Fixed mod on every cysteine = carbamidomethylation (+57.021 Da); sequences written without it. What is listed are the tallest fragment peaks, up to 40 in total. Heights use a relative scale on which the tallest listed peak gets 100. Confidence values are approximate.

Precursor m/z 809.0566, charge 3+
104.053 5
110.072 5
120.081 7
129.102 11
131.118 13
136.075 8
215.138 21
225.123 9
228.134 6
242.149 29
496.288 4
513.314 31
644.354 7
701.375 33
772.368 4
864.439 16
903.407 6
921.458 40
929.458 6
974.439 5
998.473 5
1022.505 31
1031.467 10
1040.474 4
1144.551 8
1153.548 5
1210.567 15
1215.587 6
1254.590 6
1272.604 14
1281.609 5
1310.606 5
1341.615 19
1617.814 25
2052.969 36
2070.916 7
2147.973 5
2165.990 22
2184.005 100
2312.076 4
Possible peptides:
1) LQMGTNRGASQAGMTGYGMPRQI, 99%
Mods: none
Monoisotopic mass: 2424.1461 Da
Precursor error: +0.8 ppm
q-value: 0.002
Source protein: Transgelin-2 (Tagln2, Q9WVA4)
Position in protein: 176-198
Species: Mus musculus
Neutral mass: 2424.148 Da
Residues the ladder does not order: T5-A9, S10-Q11, P20-R21, Q22-I23
Peak labels: y21 2184.01; y8 921.46; y20 2052.97; y6 701.38; y4 513.31; y9 1022.51; b2 242.15; b21 2165.99; y7 864.44; y11 1210.57; b13 1272.60; b2-NH3 225.12; b11 1144.55; imm(Y) 136.08; y5 644.35; b13-H2O 1254.59; b12 1215.59; b9 929.46; y12 1281.61; y10 1153.55; y19²⁺ 998.47; b21-H2O 2147.97; imm(M) 104.05; y4-NH3 496.29; y22 2312.08

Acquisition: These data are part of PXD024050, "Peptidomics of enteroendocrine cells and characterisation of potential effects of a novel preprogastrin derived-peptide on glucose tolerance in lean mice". Origin (species): Mus musculus. FACS-sorted cells or tissue homogenised in 6 M guanidine HCl, 80% acetonitrile precipitation, HLB µElution SPE, reduction and alkylation; nano-flow LC-MS/MS on Q Exactive Plus, data-dependent acquisition, PEAKS identification. These are peptides measured without any protease digest.